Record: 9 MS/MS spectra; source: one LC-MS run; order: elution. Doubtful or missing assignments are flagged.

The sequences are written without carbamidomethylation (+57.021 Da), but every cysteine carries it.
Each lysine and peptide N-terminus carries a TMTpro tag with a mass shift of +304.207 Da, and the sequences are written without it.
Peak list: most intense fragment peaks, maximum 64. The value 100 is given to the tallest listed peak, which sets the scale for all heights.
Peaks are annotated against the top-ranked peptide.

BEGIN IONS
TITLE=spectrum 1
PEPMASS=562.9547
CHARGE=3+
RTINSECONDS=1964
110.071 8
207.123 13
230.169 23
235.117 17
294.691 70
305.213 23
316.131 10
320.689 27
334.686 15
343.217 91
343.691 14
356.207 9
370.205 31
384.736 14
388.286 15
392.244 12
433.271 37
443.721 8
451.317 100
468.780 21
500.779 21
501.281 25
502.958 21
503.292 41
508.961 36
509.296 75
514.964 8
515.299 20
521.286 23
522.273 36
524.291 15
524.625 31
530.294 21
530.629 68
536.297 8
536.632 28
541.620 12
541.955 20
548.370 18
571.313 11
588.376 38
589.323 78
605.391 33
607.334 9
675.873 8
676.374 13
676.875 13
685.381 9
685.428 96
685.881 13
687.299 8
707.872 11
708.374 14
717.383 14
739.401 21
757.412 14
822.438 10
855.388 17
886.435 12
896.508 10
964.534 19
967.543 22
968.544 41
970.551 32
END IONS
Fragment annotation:
110.071: H immonium
294.691: y2(2+)
305.213: intact tag
316.131: internal PAM[Oxidation]
343.217: y3(2+)
433.271: b1
451.317: y1
468.780: y6-CH4SO(2+)
500.779: y6(2+)
501.281: y6(2+) M+1
530.294: precursor-H3PO4(3+)
541.620: precursor-CH4SO(3+)
541.955: precursor-CH4SO(3+) M+1
588.376: y2
589.323: b3-H3PO4
685.428: y3
687.299: b3
757.412: b5-H3PO4
855.388: b5
Sequence: QSS[Phospho]PAM[Oxidation]PHK, probability 60%; else QS[Phospho]SPAM[Oxidation]PHK, probability 40%
Too few site-determining ions to place the modification firmly.

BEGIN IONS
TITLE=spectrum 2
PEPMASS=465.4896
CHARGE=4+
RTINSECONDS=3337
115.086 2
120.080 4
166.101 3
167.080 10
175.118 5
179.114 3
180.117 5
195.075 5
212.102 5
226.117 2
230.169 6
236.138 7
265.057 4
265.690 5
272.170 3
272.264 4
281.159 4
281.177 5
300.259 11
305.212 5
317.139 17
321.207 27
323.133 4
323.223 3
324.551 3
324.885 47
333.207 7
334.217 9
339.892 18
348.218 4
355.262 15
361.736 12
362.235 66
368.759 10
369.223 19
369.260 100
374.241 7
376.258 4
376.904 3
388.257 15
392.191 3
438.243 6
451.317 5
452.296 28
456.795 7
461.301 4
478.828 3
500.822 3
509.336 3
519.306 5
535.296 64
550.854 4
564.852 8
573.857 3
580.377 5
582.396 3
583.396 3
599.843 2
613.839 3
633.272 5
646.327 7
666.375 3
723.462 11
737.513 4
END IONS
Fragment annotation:
175.118: y1
272.170: y2
305.212: intact tag
317.139: y5(2+)
369.223: y3
369.260: b1(2+)
438.243: y4-H3PO4
452.296: b3-H3PO4(2+)
500.822: b4-H3PO4(2+)
535.296: y5-H3PO4
564.852: b5-H3PO4(2+)
613.839: b5(2+)
633.272: y5
737.513: b1
Sequence: KPS[Phospho]PQPS[Phospho]PPR, probability 95%

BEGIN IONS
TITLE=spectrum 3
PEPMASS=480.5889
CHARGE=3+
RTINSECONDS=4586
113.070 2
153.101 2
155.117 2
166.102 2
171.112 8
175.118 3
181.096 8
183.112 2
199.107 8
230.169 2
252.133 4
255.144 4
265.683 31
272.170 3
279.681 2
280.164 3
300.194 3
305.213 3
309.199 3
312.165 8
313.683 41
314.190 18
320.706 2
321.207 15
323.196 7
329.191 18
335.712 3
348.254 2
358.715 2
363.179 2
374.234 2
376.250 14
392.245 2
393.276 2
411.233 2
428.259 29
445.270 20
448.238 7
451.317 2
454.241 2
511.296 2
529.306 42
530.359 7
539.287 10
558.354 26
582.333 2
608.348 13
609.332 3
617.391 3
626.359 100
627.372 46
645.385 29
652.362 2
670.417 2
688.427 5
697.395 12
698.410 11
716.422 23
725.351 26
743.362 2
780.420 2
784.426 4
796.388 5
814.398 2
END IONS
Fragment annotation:
171.112: internal PT-CO
175.118: y1
181.096: internal PT-H2O
199.107: internal PT
255.144: y2-NH3
272.170: y2
305.213: intact tag
312.165: y3-NH3
313.683: y6(2+)
329.191: y3
348.254: a1
376.250: b1
411.233: y4-NH3
428.259: y4
445.270: b2-H3PO4
511.296: y5-H2O
529.306: y5
558.354: b3-H3PO4
608.348: y6-H2O
609.332: y6-NH3
626.359: y6
645.385: b4-H3PO4
697.395: y7
716.422: b5-H3PO4
725.351: b4-H2O
743.362: b4
784.426: y8
796.388: b5-H2O
814.398: b5
Sequence: AS[Phospho]LSAPTVGPR, probability 99%

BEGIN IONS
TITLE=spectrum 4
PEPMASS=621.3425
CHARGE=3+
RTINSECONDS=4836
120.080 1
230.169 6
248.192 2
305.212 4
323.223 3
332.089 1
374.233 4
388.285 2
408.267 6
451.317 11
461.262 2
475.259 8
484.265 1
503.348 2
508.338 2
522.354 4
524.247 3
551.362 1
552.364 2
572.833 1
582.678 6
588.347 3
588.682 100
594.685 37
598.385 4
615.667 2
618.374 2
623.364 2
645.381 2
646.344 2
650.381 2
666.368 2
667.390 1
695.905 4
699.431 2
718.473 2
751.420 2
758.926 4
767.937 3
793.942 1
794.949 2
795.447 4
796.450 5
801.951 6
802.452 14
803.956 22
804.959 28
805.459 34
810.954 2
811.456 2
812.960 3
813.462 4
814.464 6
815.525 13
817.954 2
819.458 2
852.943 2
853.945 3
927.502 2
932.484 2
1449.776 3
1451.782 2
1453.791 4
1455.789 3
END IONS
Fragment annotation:
120.080: F immonium
305.212: intact tag
408.267: y5(2+)
451.317: y1
475.259: b6-H3PO4(2+)
522.354: y2
524.247: b6(2+)
588.682: precursor-H3PO4(3+)
615.667: precursor-NH3(3+)
645.381: y9(2+)
646.344: b4-H3PO4
695.905: y10(2+)
718.473: y4
815.525: y5
Sequence: S[Phospho]TGNFRPPVAK, probability 98%

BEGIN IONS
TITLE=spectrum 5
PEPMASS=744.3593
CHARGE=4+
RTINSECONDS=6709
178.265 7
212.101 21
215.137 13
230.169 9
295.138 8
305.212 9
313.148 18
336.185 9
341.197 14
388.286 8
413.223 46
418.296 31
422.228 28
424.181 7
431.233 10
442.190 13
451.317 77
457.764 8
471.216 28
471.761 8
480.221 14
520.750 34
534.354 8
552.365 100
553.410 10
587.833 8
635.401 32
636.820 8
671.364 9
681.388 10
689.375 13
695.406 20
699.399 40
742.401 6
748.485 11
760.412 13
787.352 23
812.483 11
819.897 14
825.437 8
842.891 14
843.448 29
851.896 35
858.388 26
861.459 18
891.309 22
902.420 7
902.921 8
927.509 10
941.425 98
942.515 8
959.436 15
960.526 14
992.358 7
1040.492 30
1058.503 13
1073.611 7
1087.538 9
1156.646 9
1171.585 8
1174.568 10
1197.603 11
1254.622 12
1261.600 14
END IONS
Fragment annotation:
212.101: internal PN
215.137: internal LT
295.138: internal TPN-H2O
305.212: intact tag
313.148: internal TPN
341.197: y3-H2O(2+)
418.296: b1
442.190: internal PNTE
451.317: y1
534.354: y2-H2O
552.365: y2
635.401: y3-CH4SO
681.388: y3-H2O
689.375: b4-H3PO4
699.399: y3
748.485: y4-CH4SO
760.412: b5-H3PO4
787.352: b4
812.483: y4
819.897: y12-CH4SO(2+)
842.891: y12-H2O(2+)
851.896: y12(2+)
858.388: b5
861.459: b6-H3PO4
902.420: y13(2+)
902.921: y13(2+) M+1
927.509: y5
941.425: b6-H2O
959.436: b6
960.526: b7-H3PO4
1040.492: b7-H2O
1058.503: b7
1073.611: b8-H3PO4
1087.538: y6
1171.585: b8
1174.568: y7
1197.603: y8-CH4SO
1254.622: b9-H2O
1261.600: y8
Sequence: LSS[Phospho]DATVLTPNTESSCDLM[Oxidation]TK, probability 50%; else LS[Phospho]SDATVLTPNTESSCDLM[Oxidation]TK, probability 50%
Too few site-determining ions to place the modification firmly.

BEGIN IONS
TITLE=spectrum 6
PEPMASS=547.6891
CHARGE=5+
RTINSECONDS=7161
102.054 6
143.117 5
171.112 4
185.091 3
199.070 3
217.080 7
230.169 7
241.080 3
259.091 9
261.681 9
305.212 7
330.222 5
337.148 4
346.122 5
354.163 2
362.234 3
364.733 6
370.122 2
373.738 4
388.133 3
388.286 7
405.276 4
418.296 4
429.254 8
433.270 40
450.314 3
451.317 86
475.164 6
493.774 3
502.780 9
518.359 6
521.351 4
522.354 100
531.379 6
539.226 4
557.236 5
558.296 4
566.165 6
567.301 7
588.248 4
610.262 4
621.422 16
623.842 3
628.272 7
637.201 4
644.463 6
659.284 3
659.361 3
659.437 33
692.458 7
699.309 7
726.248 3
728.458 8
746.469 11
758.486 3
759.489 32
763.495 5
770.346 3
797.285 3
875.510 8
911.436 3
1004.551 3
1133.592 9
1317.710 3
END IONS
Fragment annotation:
102.054: E immonium
143.117: internal AV-CO
171.112: internal AV
199.070: internal SE-H2O
217.080: internal SE
241.080: internal EE-H2O
259.091: internal EE
261.681: y2(2+)
305.212: intact tag
346.122: internal SEE
362.234: b1
370.122: internal EEE-H2O
373.738: y5-NH3(2+)
388.133: internal EEE
405.276: a2
433.270: b2
451.317: y1
475.164: internal SEEE
518.359: a3
522.354: y2
621.422: y3
659.437: b4
692.458: y4
728.458: b5-H2O
746.469: b5
763.495: y5
875.510: b6
1004.551: b7
1133.592: b8
1317.710: b10
Sequence: GAILSEEELAAM[Oxidation]S[Phospho]PTAAAVAK, probability 90%; else GAILSEEELAAM[Oxidation]SPT[Phospho]AAAVAK, probability 10%
Too few site-determining ions to place the modification firmly.

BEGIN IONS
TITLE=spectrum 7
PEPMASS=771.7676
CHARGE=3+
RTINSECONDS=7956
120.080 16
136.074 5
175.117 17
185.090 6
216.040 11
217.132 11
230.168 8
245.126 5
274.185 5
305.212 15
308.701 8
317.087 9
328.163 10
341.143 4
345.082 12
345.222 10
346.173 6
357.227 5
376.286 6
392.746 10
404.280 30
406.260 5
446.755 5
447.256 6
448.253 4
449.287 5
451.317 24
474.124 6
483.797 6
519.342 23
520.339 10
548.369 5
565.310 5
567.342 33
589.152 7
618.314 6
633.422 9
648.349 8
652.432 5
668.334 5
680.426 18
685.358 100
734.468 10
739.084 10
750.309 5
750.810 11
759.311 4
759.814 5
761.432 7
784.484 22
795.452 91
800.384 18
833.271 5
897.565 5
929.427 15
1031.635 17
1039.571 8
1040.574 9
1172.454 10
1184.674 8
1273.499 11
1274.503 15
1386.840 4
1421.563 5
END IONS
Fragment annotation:
305.212: intact tag
406.260: b1
451.317: y1
519.342: b2
520.339: y2-H3PO4
565.310: y7(2+)
618.314: y2
633.422: y3-H3PO4
734.468: y4-H3PO4
784.484: b5
897.565: b6
1031.635: y7-H3PO4
1184.674: b9
Sequence: TLPPAISAEPSITLS[Phospho]K, probability 99%

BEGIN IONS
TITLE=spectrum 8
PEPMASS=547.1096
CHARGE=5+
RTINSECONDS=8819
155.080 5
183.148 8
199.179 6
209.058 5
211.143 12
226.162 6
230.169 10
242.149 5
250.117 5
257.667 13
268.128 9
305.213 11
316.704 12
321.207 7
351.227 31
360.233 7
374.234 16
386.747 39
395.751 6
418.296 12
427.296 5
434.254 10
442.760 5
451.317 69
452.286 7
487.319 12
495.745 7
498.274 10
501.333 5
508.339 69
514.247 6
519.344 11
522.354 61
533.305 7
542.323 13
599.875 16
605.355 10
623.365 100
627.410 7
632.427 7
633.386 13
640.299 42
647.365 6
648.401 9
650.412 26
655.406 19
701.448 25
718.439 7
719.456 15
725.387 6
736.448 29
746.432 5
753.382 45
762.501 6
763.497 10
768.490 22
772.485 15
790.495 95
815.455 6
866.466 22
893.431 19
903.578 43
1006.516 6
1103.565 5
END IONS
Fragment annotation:
226.162: y1(2+)
305.213: intact tag
451.317: y1
452.286: internal PLLQ
487.319: y6(2+)
514.247: internal PSTVE
522.354: y2
533.305: internal PPGAPL
542.323: b3-H3PO4
599.875: y9(2+)
633.386: y3-NH3
640.299: b3
648.401: y10(2+)
650.412: y3
655.406: b4-H3PO4
725.387: a4
753.382: b4
763.497: y4
768.490: b5-H3PO4
866.466: b5
Sequence: S[Phospho]PALLPSTVEGPPGAPLLQAK, probability 98%

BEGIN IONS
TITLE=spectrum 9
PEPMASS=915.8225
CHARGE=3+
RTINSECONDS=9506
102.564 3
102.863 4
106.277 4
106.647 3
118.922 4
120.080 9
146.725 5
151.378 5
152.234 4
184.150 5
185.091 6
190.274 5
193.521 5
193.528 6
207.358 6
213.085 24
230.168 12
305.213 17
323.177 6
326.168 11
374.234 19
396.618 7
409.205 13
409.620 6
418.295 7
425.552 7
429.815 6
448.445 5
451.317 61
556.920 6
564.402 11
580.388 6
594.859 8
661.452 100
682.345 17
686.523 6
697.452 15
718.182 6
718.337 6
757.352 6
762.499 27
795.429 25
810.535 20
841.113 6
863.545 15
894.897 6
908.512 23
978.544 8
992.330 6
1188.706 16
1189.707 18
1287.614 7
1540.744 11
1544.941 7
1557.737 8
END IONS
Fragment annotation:
185.091: internal PD-CO
213.085: internal PD
305.213: intact tag
326.168: internal LPD
451.317: y1
564.402: y2
594.859: y8(2+)
661.452: y3
682.345: b3
697.452: b4-H3PO4
762.499: y4
795.429: b4
810.535: b5-H3PO4
863.545: y5
908.512: b5
1188.706: y8
1189.707: y8 M+1
1557.737: b11
Sequence: S[Phospho]PLLLSDSCSLPDLTTPLK, probability 99%

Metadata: Experimental condition: fraction: 6. Peptides were produced with trypsin as the protease. The method of fragmentation was HCD.